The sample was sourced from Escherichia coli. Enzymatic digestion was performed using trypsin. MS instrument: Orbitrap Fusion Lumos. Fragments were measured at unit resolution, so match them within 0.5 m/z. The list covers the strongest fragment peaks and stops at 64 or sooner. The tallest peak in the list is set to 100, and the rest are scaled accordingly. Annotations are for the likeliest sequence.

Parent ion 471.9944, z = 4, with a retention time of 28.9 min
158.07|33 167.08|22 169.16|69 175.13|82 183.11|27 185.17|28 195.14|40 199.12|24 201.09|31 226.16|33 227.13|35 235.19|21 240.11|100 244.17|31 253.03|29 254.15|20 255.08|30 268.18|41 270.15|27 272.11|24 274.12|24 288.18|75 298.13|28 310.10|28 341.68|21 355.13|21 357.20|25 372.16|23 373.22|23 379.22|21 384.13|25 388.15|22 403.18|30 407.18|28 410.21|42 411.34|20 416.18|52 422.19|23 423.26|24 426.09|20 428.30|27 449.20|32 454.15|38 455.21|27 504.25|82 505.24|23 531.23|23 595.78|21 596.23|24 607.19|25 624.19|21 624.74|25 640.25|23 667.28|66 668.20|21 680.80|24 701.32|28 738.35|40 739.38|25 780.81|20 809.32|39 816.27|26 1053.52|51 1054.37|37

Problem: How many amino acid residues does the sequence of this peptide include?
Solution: 17 residues.

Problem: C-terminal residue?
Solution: It is arginine (R).

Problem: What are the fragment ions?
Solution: 175.13 = y1, 504.25 = y4, 667.28 = y5, 738.35 = y6, 809.32 = y7, 1053.52 = y9, 596.23 = y10++, 624.74 = y11++, 680.80 = y12++, 454.15 = y12+++, 355.13 = b3, 426.09 = b4, 272.11 = y2-NH3, 240.11 = b2-H2O, 505.24 = y4 isotope, 668.20 = y5 isotope, 1054.37 = y9 isotope

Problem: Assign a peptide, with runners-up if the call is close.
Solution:
* EKPAVLGHDEAAYSKNR	99%

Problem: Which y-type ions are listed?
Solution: y1, y4, y5, y6, y7, y9, y10, y11 and y12.

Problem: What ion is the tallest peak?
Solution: At m/z 240.11: b2-H2O, corresponding to the first 2 residues (EK), charge 1+ after loss of water.